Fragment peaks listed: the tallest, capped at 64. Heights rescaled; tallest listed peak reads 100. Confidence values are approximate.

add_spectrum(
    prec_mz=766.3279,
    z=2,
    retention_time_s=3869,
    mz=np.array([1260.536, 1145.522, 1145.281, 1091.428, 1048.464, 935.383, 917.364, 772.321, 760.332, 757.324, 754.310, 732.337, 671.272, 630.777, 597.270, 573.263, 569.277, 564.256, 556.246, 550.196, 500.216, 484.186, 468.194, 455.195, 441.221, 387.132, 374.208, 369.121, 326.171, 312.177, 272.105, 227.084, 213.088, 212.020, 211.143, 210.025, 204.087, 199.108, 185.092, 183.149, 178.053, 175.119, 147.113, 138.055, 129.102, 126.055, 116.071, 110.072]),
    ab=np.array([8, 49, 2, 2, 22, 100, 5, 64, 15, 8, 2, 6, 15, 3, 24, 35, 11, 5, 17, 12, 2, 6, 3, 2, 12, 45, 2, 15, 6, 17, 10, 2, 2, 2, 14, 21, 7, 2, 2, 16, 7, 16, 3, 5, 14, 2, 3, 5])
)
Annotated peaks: y1 +R (175.119) | y2 +H (312.177) | y3 +E (441.221) | y4 +D (556.246) | y5 +D (671.272) | y6 +T (772.321) | y7 +Y (935.383) | y7++ (468.194) | y8 +L (1048.464) | y9 +P (1145.522) | y9++ (573.263) | y10 +D (1260.536) | y10++ (630.777) | b2 +C[Pyro-carbamidomethyl]K (272.105) | b3 +D (387.132) | b4 +P (484.186) | b5 +L (597.270) | b6 +Y (760.332) | b9 +TDD (1091.428) | y6-H2O (754.310) | y7-H2O (917.364) | y9-H2O++ (564.256) | b3-H2O (369.121) | a5 (569.277) | a6 (732.337) | p-H2O++ (757.324) | internal PL-CO (183.149) | internal DP-CO (185.092) | internal PL (211.143) | internal DP (213.088) | internal DPL (326.171) | internal PLY (374.208) | imm. H (110.072)
Suggested sequence: C[Pyro-carbamidomethyl]KDPLYTDDEHR
Estimated confidence: 0.75
Also possible: none

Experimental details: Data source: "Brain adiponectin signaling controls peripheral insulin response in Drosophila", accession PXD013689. Organism of origin: Drosophila melanogaster. Sample details: material: whole larvae lysate; extract: anti-Myc immunoprecipitation. Cleaved with trypsin. Recorded on Q Exactive.